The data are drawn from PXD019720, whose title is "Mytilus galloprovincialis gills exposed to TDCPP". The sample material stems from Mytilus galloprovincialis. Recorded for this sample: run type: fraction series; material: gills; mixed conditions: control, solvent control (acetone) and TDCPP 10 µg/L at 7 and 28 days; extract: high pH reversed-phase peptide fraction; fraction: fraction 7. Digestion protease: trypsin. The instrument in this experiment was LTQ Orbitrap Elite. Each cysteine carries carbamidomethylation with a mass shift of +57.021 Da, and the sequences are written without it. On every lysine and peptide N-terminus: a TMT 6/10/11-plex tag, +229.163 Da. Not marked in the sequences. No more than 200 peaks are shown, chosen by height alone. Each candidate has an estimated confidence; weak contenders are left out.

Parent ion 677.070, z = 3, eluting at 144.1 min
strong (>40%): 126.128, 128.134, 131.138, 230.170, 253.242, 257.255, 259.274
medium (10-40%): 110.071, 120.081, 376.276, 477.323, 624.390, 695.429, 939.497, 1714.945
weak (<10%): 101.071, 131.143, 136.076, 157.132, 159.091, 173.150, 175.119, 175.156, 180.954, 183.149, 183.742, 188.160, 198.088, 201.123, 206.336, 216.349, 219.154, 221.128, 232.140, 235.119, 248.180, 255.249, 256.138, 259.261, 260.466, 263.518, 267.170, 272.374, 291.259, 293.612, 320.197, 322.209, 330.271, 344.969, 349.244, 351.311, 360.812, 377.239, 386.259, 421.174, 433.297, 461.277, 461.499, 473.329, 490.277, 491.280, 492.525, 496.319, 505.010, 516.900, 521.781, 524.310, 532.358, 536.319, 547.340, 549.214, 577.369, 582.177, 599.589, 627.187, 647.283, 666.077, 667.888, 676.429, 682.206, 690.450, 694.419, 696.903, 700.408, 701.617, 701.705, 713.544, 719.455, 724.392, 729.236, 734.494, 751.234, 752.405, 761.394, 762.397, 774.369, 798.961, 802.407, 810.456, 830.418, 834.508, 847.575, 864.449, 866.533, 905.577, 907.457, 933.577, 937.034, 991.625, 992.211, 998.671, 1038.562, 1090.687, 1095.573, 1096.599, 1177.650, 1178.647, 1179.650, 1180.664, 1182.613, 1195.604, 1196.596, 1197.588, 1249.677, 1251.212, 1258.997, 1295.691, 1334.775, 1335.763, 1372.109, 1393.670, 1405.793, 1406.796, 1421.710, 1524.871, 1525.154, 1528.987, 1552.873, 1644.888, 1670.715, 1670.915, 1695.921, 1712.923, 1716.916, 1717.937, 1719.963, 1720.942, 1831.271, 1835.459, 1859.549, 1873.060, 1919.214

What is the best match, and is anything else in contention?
{"FKLSGVEDAFTK": "99%"}

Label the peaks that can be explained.
120.081 -> immonium F | 126.128 -> reporter | 128.134 -> reporter | 131.138 -> reporter | 131.143 -> reporter | 230.170 -> whole tag | 349.244 -> a_1 | 376.276 -> y_1 | 377.239 -> b_1 | 477.323 -> y_2 | 496.319 -> b_5²⁺ | 624.390 -> y_3 | 667.888 -> b_8²⁺ | 695.429 -> y_4 | 734.494 -> b_2 | 810.456 -> y_5 | 847.575 -> b_3 | 939.497 -> y_6 | 991.625 -> b_5 | 1038.562 -> y_7 | 1090.687 -> b_6 | 1095.573 -> y_8 | 1182.613 -> y_9 | 1295.691 -> y_10 | 1334.775 -> b_8 | 1405.793 -> b_9 | 1406.796 -> b_9 13C | 1524.871 -> a_10 | 1552.873 -> b_10

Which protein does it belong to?
Hypoxia up-regulated protein 1 (MGAL_10B092176A, A0A8B6D4X4), residues 510 to 521.

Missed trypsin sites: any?
Missed cleavage count: 1; located after K2.

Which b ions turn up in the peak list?
b1, b2, b3, b5, b6, b8, b9 and b10.

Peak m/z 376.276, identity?
The signal at m/z 376.276 corresponds to y_1, namely the last residue (K), charge 1+.